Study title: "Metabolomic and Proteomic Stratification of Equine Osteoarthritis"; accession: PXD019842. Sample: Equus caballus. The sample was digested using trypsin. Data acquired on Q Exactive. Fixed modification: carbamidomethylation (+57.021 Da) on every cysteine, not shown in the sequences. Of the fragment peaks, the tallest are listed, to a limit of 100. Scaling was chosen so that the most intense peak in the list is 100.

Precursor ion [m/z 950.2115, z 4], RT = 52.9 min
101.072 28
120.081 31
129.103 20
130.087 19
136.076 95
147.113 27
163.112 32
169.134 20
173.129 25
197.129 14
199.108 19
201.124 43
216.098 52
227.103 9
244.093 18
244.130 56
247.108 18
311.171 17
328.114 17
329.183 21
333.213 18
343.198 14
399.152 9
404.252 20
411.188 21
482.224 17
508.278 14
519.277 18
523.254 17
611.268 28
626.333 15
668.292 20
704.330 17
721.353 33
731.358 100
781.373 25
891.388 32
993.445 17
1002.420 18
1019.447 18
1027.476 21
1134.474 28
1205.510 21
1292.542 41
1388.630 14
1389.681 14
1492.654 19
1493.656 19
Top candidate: SGVVTNYPPSEAEGLYTVISQLSLSADQCPDDASVK - high, 90%
Formula: C163H257N41O61S | Precursor error: +4.7 ppm | Cleavages seen: 15 of 35
Interpreted peaks:
101.072	imm Q
129.103	y1-H2O
130.087	y1-NH3
136.076	imm Y
147.113	y1
173.129	internal-VT-CO
201.124	internal-VT
216.098	internal-TN
244.093	internal-DQ
244.130	b3
311.171	internal-ISQ-H2O
328.114	internal-PDD
329.183	internal-ISQ
333.213	y3
343.198	b4
399.152	internal-PDDA
404.252	y4
411.188	internal-PPSE
482.224	internal-PPSEA
519.277	y5
611.268	internal-PPSEAE
704.330	b7-NH3
721.353	b7
731.358	y7
891.388	y8
1002.420	y9-NH3
1019.447	y9
1134.474	y10
1205.510	y11
1292.542	y12
1388.630	b14
1492.654	y14
1493.656	y14 13C